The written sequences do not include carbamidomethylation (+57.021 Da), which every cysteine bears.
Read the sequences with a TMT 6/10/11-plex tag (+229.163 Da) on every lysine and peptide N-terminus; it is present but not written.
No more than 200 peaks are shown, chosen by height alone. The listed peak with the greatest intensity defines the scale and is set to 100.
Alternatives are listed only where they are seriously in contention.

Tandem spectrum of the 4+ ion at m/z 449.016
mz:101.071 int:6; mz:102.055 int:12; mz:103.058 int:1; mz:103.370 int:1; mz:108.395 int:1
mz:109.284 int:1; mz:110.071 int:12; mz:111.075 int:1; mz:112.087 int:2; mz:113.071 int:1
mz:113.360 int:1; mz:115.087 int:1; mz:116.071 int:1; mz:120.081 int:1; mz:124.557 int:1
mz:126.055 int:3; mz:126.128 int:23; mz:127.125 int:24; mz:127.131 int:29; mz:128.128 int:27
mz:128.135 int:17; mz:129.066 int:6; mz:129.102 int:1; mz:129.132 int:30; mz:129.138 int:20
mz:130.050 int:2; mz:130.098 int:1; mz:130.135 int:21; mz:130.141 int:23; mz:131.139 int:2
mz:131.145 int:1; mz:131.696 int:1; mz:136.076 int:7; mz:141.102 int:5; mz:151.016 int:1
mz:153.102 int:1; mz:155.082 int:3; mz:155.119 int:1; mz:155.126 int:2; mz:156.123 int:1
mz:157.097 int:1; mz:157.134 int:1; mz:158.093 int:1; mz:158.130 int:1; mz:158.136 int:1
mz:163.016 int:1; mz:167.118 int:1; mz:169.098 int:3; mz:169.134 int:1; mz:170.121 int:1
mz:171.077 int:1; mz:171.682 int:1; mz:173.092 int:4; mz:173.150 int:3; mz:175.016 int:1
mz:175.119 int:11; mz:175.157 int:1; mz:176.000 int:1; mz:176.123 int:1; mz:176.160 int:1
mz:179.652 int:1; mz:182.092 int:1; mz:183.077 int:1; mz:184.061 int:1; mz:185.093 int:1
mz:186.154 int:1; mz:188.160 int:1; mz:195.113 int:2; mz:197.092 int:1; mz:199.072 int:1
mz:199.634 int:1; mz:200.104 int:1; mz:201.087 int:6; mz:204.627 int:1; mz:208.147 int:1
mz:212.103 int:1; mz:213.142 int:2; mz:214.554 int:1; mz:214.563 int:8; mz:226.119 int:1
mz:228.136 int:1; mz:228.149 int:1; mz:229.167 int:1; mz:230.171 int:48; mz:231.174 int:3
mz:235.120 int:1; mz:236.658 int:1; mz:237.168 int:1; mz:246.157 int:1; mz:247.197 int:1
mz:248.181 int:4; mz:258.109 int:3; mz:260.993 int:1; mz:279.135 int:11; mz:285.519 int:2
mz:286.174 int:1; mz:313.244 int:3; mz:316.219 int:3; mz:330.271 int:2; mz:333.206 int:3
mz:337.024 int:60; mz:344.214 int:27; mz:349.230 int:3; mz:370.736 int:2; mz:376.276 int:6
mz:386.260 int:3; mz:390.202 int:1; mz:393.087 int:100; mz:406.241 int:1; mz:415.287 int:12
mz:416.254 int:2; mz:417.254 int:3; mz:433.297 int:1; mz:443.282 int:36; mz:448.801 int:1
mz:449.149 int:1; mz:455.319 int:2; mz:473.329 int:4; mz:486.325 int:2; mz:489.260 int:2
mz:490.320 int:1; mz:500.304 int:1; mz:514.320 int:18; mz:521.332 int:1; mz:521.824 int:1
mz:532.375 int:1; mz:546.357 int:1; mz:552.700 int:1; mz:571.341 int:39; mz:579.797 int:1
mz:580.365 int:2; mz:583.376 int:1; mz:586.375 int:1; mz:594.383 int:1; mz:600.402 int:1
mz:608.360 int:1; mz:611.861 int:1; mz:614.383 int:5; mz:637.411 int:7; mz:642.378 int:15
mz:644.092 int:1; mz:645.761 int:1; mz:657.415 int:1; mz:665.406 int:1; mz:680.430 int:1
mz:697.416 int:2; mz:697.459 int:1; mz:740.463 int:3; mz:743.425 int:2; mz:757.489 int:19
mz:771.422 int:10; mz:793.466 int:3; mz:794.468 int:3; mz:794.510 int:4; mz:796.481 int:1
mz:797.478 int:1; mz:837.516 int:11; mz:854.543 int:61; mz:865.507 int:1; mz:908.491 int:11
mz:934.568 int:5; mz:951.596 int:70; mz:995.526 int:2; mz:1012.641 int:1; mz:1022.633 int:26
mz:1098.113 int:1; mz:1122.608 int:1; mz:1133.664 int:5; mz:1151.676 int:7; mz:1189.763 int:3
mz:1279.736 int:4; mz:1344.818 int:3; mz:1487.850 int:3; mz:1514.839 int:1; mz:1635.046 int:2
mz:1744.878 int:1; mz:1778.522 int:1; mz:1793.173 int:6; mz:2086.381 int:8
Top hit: NVAGAEAPPPQKR
How sure: secure
Modifications: only the fixed ones; Theoretical neutral mass: 1792.0361 Da; Cleavages seen: 11 of 12; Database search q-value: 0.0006; Protein: tRNA (guanine-N(7)-)-methyltransferase (METTL1, Q9UBP6); Protein's organism: Homo sapiens
Annotation: 175.119 = y1 | 532.375 = y2 | 757.489 = y4 | 854.543 = y5 | 285.519 = y5(3+) | 951.596 = y6 | 1022.633 = y7 | 1151.676 = y8 | 611.861 = y9(2+) | 1279.736 = y10 | 344.214 = b1 | 443.282 = b2 | 514.320 = b3 | 571.341 = b4 | 642.378 = b5 | 771.422 = b6 | 158.093 = y1-NH3 | 740.463 = y4-NH3 | 370.736 = y4-NH3(2+) | 837.516 = y5-NH3 | 934.568 = y6-NH3 | 1133.664 = y8-H2O | 316.219 = a1 | 415.287 = a2 | 486.325 = a3 | 614.383 = a5 | 743.425 = a6 | 129.066 = internal AG | 141.102 = internal AP-CO | 167.118 = internal PP-CO | 169.098 = internal AP | 173.092 = internal AE-CO | 183.077 = internal AE-H2O | 195.113 = internal PP | 200.104 = internal AGA | 201.087 = internal AE | 226.119 = internal PQ | 228.136 = internal VAG | 258.109 = internal GAE | 583.376 = internal PQK | 680.430 = internal PPQK | 101.071 = imm Q | 102.055 = imm E | 112.087 = imm R-NH3 | 230.171 = whole tag | 126.128 = reporter | 127.125 = reporter | 127.131 = reporter | 128.128 = reporter | 128.135 = reporter | 129.132 = reporter | 129.138 = reporter | 130.135 = reporter | 130.141 = reporter | 131.139 = reporter | 131.145 = reporter | 103.058 = imm E M+1 | 176.123 = y1 M+1 | 231.174 = whole tag M+1

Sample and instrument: Organism(s): Homo sapiens. Recorded for this sample: strain: iPSC line with NKX2-1 GFP and SFTPC tdTomato reporters; material: iPSC-derived alveolar epithelial type 2 cells; genotype: doxycycline-inducible KRAS G12D in AAVS1; extract: whole proteome; tmt mix: doxycycline vs vehicle. The protease here was trypsin. Which instrument? Q Exactive HF-X. Charge deconvolution was applied to those fragments whose charge was readable.